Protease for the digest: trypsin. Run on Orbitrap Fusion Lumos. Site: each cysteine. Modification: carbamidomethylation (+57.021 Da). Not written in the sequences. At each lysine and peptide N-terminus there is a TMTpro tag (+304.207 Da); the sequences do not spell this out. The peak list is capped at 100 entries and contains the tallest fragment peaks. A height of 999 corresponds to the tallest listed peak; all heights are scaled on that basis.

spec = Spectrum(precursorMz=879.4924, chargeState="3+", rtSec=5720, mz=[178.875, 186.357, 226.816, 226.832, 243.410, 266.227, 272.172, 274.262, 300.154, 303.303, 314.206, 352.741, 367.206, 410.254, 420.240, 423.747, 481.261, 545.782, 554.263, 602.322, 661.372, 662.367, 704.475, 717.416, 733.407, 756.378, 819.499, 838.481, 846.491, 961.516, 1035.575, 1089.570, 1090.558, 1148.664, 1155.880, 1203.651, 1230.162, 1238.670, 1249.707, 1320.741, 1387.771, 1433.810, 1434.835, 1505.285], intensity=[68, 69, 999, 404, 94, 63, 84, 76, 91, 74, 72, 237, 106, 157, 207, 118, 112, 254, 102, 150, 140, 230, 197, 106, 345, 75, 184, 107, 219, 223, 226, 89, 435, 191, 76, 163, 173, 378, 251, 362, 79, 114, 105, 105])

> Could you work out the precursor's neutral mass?
2635.455 Da, from (m/z − 1.00728) × 3.

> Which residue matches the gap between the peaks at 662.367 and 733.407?
Here the gap is 71.040, a match for alanine (A) with its residue mass of 71.037.

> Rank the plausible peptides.
DIEALDELLATLTDDKPR
Conf.: confident

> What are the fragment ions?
{"1090.558": "b7", "1320.741": "y9", "733.407": "b4", "1249.707": "y8", "352.741": "y3^2", "662.367": "b3", "1035.575": "y6", "961.516": "b6", "846.491": "b5", "420.240": "b1", "704.475": "y3", "1148.664": "y7", "819.499": "y4", "1203.651": "b8", "410.254": "y4^2", "838.481": "y12^2", "717.416": "y10^2", "300.154": "int(ALD)", "272.172": "y2", "1387.771": "b10"}

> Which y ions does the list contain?
y2, y3, y4, y6, y7, y8, y9, y10 and y12.

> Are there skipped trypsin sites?
None were missed.

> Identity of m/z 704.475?
m/z 704.475 is due to y3, that is, the last 3 residues (KPR), charge 1+.

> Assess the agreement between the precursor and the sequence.
From the calculated m/z, 879.4928, an error of -0.4 ppm follows.